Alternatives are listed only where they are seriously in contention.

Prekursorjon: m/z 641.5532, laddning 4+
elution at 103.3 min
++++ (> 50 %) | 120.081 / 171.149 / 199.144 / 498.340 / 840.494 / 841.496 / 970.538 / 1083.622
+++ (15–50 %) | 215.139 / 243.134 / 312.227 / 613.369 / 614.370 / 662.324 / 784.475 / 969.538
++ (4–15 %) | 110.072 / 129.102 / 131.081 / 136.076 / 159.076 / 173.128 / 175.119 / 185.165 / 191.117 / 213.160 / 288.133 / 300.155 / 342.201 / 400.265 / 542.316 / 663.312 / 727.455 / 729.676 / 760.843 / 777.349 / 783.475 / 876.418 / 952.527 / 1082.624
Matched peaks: 120.081: imm(F), 662.324: y5, 175.119: y1, 110.072: imm(H), 777.349: y6, 288.133: b3-H2O, 876.418: y7, 760.843: y12²⁺, 159.076: b2, 729.676: y18³⁺, 131.081: a2
Putative peptide: GTFASLSELHC(+47.98)DKLHVDPENFR
Assignment confidence: very low, 35%
Other candidates: anything else [moderate, 65%]

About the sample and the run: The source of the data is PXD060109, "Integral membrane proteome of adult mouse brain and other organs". The biological material was derived from Mus musculus. Enzymatic digestion was performed using trypsin.